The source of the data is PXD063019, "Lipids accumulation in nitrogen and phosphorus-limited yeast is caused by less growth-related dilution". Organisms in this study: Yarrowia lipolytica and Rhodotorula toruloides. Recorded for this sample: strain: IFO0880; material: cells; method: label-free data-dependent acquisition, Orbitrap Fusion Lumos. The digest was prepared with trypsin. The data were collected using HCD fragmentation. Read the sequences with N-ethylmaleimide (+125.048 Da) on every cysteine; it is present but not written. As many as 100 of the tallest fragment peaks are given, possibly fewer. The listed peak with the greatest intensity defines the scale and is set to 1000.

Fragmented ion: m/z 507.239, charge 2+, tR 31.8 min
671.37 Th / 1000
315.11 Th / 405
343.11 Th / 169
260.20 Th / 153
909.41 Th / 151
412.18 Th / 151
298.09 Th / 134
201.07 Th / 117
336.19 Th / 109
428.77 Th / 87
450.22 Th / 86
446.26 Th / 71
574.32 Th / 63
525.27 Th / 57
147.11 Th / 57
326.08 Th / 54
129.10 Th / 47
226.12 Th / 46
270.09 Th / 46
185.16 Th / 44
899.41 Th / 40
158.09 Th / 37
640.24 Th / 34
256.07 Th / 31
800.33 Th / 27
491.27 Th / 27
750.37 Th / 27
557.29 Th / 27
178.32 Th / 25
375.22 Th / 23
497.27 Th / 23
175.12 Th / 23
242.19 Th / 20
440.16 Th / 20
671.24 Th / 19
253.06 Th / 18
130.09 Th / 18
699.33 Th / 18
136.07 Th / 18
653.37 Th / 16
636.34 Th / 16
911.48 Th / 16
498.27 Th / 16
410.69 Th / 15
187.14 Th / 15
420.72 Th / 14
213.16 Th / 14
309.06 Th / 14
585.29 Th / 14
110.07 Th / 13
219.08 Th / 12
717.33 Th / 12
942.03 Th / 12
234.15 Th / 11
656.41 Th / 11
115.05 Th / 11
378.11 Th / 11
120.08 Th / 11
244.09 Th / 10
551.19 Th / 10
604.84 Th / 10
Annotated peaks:
671.37  y6
315.11  a2
343.11  b2
260.20  y2
412.18  int(PQAD)
336.19  y6++
450.22  y7++
446.26  y4
574.32  y5
525.27  int(PQADI)
147.11  y1
326.08  b2-NH3
129.10  y1-H2O
226.12  int(PQ)
557.29  y5-NH3
375.22  y3
242.19  y2-H2O
440.16  b3
130.09  y1-NH3
551.19  b4-NH3
Suggested sequence: NCPQADIK 99%
Monoisotopic mass: 1012.4648 Da
Backbone bonds with an ion: 7 of 7
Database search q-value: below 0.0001
Precursor neutral mass: 1012.463 Da
Peptide ends: one end was not made by the enzyme
Stretches of unproven order: none